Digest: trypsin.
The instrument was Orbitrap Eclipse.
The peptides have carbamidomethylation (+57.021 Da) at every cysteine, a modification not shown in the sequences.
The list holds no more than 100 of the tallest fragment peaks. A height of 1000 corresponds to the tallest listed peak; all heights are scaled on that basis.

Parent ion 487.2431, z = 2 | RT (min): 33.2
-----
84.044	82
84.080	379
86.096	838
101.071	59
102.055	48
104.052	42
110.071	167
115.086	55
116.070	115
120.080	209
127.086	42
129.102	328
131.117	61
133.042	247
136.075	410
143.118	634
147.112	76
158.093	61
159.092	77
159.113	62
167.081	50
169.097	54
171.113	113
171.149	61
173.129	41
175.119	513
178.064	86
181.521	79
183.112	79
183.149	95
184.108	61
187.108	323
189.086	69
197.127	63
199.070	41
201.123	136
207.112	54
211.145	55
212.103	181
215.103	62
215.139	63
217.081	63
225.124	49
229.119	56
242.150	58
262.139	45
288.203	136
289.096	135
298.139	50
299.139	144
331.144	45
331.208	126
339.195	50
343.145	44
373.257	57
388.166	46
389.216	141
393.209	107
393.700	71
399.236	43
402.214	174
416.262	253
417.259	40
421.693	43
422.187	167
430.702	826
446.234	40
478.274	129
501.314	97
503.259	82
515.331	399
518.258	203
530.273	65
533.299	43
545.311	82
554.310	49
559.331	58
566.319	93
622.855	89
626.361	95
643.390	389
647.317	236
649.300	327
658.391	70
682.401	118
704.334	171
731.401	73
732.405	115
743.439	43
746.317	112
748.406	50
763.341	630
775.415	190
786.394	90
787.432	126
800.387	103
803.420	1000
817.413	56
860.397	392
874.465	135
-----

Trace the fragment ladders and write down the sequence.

The 2+ precursor ion, m/z 487.2431, has neutral mass 972.472 Da.

The y-ion series, read from the C-terminus, with a start of 19.018 (water plus a proton):
y1 175.119: +156.101 = R
y3 389.216: +214.097 = a gap that may be D + V (this step gives no order)
y4 518.258: +129.042 = E
y5 649.300: +131.042 = M
y6 763.341: +114.041 = N
y7 860.397: +97.056 = P
MH+ exceeds the last y ion by 113.08, corresponding to L/I

So far the sequence reads LPNME<214.097>R, with masses in place of the unread parts. Read L as L or I.

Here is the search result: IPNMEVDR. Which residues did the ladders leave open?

214.097 Da is VD, whose residues add up to 214.095.
Its calculated mass is 972.470 Da, and the precursor gives 972.472.

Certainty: 0.99
Annotated peaks:
* 84.044 = E-H2O immonium
* 86.096 = L/I immonium
* 102.055 = E immonium
* 104.052 = M immonium
* 158.093 = y1-NH3
* 175.119 = y1
* 183.149 = a2
* 211.145 = b2
* 343.145 = internal PNM
* 389.216 = y3
* 421.693 = y7-H2O^2+
* 422.187 = y7-NH3^2+
* 430.702 = y7^2+
* 518.258 = y4
* 649.300 = y5
* 746.317 = y6-NH3
* 763.341 = y6
* 860.397 = y7
Further peaks fit a co-eluting peptide: GICQVQLR, 2+, precursor 487.27. Ions: b2 171.113, y2 288.203, b3 331.144, y3 416.262, y4 515.331, y5 643.390, y6 803.420